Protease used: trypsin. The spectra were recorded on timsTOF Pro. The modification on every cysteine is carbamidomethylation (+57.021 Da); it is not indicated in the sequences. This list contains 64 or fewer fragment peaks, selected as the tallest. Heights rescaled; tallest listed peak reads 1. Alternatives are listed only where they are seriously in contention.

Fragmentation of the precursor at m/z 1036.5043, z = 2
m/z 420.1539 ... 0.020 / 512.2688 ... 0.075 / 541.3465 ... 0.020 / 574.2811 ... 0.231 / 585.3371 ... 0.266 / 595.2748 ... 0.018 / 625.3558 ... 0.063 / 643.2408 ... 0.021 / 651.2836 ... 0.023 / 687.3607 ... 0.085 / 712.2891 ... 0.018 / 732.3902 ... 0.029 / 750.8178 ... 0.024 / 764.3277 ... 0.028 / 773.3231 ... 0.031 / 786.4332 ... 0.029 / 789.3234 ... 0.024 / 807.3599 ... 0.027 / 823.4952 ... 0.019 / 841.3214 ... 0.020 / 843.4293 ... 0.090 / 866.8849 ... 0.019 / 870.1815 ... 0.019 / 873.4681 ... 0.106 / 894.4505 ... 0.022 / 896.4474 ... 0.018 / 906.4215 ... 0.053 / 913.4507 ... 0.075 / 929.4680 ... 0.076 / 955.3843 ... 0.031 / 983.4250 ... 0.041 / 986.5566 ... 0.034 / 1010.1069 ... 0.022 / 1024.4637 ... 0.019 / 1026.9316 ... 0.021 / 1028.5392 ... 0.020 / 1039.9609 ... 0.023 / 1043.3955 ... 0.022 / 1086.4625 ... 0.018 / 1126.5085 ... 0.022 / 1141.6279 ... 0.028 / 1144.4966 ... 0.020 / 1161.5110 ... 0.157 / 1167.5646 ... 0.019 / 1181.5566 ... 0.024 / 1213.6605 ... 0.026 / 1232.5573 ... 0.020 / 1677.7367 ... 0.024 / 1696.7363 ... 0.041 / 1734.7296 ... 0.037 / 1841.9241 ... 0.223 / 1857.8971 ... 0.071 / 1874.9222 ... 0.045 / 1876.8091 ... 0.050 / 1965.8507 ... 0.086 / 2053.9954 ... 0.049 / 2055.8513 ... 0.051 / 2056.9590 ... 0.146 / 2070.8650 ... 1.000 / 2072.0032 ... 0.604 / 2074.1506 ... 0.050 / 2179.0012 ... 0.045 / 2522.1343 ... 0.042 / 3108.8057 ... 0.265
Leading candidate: ETPSQEDWLLSVLPENSK
Confidence: 0.45
Other possibilities: ETPSQEDWLISVLPENSK - 0.45
These differ only by I and L, which have the same mass.
Peak labels for the leading candidate: [(574.2811, "y5"), (687.3607, "y6"), (786.4332, "y7"), (873.4681, "y8"), (986.5566, "y9"), (1841.9241, "y16"), (1086.4625, "b9"), (955.3843, "b8-18"), (1181.5566, "b10-18"), (2072.0032, "prec")]